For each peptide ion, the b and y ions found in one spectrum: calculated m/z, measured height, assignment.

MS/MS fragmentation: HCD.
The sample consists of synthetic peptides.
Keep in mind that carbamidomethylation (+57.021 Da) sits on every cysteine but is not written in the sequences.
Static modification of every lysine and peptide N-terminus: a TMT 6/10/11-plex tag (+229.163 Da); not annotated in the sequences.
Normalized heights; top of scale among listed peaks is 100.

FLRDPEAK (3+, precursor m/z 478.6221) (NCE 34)
323.716	20	b3 2+
337.208	6	y4 2+
376.276	32	y1
377.239	20	b1
381.229	100	b4 2+
447.313	54	y2
472.772	1	y6 2+
490.323	22	b2
494.277	10	b6 2+
529.314	4	y7 2+
529.795	3	b7 2+
576.355	20	y3
646.424	3	b3
673.408	72	y4
761.451	8	b4
788.435	7	y5
987.546	2	b6

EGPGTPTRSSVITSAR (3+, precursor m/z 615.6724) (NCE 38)
175.119	100	y1
246.156	6	y2
333.188	12	y3
359.213	47	b1
416.234	29	b2
434.236	24	y4
513.287	24	b3
547.320	29	y5
570.308	35	b4
587.831	18	y11 2+
600.315	24	b10 2+
646.388	12	y6
649.849	53	b11 2+
671.356	59	b5
706.391	29	b12 2+
715.392	18	y14 2+
733.420	18	y7
743.902	65	y15 2+
756.915	18	b13 2+
800.431	24	b14 2+
820.452	35	y8
835.949	24	b15 2+

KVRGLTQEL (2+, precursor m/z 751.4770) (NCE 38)
132.102	6	y1
389.203	2	y3
450.313	9	b4 2+
506.855	9	b5 2+
557.379	20	b6 2+
587.428	22	b1
621.408	40	b7 2+
685.930	100	b8 2+
816.457	8	y7
915.526	13	y8